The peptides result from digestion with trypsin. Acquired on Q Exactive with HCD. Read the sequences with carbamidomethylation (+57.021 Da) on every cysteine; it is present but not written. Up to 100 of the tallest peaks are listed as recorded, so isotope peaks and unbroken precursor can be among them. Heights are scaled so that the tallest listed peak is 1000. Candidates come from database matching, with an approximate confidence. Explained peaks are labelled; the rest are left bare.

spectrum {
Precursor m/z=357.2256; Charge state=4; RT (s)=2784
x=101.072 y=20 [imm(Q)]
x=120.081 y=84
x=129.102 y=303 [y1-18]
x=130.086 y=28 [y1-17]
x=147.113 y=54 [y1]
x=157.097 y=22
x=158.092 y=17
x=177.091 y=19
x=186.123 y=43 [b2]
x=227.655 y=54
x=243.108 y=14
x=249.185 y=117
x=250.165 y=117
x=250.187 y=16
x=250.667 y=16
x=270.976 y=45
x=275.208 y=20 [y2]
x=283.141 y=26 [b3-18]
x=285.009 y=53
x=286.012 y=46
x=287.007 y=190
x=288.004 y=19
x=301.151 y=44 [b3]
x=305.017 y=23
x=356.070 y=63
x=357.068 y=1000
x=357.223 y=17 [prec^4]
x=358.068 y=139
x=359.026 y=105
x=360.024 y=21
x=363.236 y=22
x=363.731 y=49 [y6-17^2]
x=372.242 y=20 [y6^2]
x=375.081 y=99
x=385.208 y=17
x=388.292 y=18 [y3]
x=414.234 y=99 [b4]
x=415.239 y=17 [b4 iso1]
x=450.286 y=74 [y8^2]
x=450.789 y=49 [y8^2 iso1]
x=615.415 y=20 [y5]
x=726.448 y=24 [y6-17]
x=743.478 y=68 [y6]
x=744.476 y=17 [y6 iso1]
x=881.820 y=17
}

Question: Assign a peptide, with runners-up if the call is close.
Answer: GKDLIGVQNLLKK - 0.99

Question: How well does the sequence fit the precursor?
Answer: The m/z calculates to 357.2252, so the error is +1.3 ppm.

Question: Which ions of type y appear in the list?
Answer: y1, y2, y3, y5, y6 and y8.